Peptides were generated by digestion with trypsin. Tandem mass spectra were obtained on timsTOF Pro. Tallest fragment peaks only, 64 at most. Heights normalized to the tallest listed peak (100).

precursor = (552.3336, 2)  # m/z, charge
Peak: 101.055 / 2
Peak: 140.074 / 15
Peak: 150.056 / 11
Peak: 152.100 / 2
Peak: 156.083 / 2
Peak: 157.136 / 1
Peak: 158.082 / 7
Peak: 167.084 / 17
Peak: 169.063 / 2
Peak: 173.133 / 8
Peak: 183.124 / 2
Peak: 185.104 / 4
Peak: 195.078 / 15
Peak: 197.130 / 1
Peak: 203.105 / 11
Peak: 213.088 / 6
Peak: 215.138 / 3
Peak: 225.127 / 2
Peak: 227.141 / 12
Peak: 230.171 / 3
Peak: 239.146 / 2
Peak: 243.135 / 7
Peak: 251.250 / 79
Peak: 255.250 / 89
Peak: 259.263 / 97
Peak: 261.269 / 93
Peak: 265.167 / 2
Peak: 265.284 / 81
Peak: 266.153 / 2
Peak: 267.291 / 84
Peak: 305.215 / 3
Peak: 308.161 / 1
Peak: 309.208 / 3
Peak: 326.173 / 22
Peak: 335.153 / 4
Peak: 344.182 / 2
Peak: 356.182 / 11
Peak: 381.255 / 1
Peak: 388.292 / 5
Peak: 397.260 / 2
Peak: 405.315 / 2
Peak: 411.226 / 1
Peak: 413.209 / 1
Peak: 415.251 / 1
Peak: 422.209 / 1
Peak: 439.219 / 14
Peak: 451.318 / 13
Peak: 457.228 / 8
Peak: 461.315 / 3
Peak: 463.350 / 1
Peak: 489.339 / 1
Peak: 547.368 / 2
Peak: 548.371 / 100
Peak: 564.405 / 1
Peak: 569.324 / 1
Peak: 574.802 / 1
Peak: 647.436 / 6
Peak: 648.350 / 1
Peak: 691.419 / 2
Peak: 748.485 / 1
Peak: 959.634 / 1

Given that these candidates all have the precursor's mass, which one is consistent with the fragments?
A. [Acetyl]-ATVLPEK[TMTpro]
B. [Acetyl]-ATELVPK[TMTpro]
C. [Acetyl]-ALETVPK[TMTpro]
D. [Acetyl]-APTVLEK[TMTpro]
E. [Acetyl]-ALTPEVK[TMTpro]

C fits best.

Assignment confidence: near certain
Identified fragments:
b2 227.141
tag ion 305.215
b3 356.182
b4-H2O 439.219
y1 451.318
b4 457.228
y2 548.371
y3 647.436
y4 748.485